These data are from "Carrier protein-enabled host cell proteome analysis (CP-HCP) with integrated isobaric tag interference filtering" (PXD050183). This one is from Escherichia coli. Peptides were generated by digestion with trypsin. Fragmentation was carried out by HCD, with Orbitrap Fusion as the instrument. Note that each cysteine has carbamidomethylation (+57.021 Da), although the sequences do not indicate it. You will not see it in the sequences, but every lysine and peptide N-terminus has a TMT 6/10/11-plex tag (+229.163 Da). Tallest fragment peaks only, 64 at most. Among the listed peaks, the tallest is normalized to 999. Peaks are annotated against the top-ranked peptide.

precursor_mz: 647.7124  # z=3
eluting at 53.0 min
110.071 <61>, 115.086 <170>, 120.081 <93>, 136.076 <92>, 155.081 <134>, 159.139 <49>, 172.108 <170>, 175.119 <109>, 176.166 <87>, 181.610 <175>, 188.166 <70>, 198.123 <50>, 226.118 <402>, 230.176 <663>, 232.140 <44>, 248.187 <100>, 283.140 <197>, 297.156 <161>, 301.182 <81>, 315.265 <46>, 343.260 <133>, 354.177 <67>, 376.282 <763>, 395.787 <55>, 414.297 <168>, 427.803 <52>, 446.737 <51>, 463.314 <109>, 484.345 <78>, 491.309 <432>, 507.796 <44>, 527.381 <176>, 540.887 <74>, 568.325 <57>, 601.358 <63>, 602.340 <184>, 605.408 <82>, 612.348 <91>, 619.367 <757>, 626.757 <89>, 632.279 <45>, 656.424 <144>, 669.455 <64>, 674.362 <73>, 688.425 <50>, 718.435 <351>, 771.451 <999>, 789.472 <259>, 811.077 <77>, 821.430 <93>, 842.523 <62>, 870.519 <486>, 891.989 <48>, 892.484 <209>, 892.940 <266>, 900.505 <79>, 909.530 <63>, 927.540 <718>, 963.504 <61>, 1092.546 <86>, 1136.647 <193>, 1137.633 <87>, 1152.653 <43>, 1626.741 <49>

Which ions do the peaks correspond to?
y1+ (376.282), y2+ (491.309), y3+ (619.367), y4+ (718.435), y5+ (789.472), y7++ (507.796), b1+ (343.260), b2+ (414.297), b3+ (527.381), b4+ (656.424), b5+ (771.451), b6+ (870.519), b7+ (927.540), b9+ (1152.653), y3-H2O+ (601.358), y3-NH3+ (602.340), y3-H2O++ (301.182), y6-NH3+ (900.505), b7-H2O+ (909.530), a1+ (315.265), a6+ (842.523), GP internal (155.081), PQ-CO internal (198.123), PQ internal (226.118), GPQ internal (283.140), PQA internal (297.156)

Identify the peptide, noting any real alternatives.
1. LALEDVGPQAVQDK - secure, 99%

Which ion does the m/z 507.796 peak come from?
Peak m/z 507.796 -> y7++: the last 7 residues (PQAVQDK), charge 2+.